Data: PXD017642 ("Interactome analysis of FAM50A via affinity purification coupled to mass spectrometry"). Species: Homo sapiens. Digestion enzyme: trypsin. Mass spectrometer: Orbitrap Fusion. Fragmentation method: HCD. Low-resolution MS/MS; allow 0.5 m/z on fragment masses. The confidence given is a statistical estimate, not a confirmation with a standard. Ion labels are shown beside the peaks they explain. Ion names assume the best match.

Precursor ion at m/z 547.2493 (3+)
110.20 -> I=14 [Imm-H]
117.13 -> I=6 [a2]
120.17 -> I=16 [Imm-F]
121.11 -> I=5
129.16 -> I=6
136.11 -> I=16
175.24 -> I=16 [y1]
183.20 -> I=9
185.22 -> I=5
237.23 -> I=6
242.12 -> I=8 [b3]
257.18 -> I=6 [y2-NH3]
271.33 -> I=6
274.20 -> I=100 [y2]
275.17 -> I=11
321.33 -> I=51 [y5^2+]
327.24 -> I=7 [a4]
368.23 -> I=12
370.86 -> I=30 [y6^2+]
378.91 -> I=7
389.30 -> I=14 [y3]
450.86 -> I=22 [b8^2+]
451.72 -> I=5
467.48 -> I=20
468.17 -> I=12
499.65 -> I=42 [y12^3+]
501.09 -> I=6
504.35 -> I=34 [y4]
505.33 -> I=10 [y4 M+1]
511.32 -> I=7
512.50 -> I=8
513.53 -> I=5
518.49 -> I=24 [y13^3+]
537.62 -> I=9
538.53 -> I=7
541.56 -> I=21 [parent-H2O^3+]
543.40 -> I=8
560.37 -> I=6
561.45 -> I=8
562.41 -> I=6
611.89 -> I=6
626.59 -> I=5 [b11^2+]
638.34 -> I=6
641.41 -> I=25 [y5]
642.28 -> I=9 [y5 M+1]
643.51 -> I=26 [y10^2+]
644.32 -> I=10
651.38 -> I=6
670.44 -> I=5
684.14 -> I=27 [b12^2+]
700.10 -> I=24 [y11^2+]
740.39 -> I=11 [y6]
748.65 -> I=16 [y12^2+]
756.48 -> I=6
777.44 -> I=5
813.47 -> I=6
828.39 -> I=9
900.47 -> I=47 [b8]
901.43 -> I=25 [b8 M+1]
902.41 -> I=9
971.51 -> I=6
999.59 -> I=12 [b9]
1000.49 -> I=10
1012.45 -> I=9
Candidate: SGPLFNFDVHDDVR and a sodium ion in place of a proton (+21.982 Da), position not fixed by the fragments
P(correct): 0.90
Protein: Protein FAM50A (FAM50A, Q14320) | Position in protein: 276-289 | Taxon: Homo sapiens | Measured neutral mass: 1638.726 Da